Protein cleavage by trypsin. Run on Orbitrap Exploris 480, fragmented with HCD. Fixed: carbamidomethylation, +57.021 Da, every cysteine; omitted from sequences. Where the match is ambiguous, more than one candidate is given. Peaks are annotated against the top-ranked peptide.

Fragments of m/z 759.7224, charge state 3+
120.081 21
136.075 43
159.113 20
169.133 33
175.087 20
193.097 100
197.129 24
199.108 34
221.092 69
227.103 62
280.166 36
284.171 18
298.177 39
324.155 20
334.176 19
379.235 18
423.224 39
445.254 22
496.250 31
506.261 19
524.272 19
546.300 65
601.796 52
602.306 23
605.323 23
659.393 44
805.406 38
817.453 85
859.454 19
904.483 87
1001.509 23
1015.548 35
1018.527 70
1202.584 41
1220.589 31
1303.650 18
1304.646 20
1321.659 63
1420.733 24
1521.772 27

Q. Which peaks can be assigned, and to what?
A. Y immonium = 136.075 | internal PV-CO = 169.133 | a2+ = 193.097 | internal PV = 197.129 | internal PE-CO = 199.108 | b2+ = 221.092 | internal PE = 227.103 | internal PVT-H2O = 280.166 | internal PVT = 298.177 | internal PEP = 324.155 | b3+ = 334.176 | internal PEPV = 423.224 | y4+ = 445.254 | internal PEPVT = 524.272 | y5+ = 546.300 | y11-H2O++ = 601.796 | y6+ = 659.393 | y8+ = 817.453 | y16++ = 859.454 | y9+ = 904.483 | y10-NH3+ = 1001.509 | y10+ = 1018.527 | y11-H2O+ = 1202.584 | y11+ = 1220.589 | y12-H2O+ = 1303.650 | y12-NH3+ = 1304.646 | y12+ = 1321.659 | y13+ = 1420.733 | y14+ = 1521.772

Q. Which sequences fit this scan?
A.
* GYLPEPVTVTW[Oxidation]NSGTLTNGVR	90%

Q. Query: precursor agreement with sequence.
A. Expected m/z 759.7218; deviation +0.7 ppm.